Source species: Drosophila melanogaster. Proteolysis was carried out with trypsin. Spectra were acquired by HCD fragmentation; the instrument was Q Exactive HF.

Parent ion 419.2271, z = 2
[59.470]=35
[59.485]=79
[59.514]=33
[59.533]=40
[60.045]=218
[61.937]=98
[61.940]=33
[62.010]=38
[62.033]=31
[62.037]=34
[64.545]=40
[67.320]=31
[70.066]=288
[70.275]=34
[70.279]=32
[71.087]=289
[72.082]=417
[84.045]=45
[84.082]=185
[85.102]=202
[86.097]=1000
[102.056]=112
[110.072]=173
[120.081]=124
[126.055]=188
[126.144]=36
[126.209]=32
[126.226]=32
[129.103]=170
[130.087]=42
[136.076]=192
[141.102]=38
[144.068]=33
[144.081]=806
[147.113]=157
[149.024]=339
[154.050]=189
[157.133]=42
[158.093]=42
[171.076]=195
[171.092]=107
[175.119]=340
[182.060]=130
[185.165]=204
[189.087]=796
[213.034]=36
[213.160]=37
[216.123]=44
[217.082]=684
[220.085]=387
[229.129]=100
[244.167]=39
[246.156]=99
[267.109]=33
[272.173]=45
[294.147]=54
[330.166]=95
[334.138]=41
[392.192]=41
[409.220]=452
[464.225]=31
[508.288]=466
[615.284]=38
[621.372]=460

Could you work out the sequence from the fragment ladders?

At charge 2+, a precursor m/z of 419.2271 gives a neutral mass of 836.440 Da.

We read the y series from the C-terminus, starting from water plus a proton (19.018):
y1 175.119: +156.101 = R
y2 246.156: +71.037 = A
y3 409.220: +163.064 = Y
y4 508.288: +99.068 = V
y5 621.372: +113.084 = L/I
Remaining mass between the last y ion and MH+: 216.07 = tentatively D + T, or E + S, order unknown

The b ions, taken from the N-terminus, build up from a proton (1.007):
b2 217.082: +216.075 = tentatively D + T, or E + S, order unknown
b3 330.166: +113.084 = L/I

Sequence with mass gaps: [216.075]LVYAR. L stands for leucine or isoleucine, which have the same mass.

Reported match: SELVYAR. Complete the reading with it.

216.075 Da is SE, whose residues add up to 216.075.
Whole peptide: calculated 836.439 Da, measured 836.440.

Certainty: 99%
Matched peaks:
a1 60.045
imm V 72.082
imm E-H2O 84.045
imm L/I 86.097
imm E 102.056
imm Y 136.076
y1-NH3 158.093
y1 175.119
int LV-CO 185.165
a2 189.087
int LV 213.160
b2 217.082
y2-NH3 229.129
y2 246.156
b3 330.166
y3-NH3 392.192
y3 409.220
y4 508.288
y5 621.372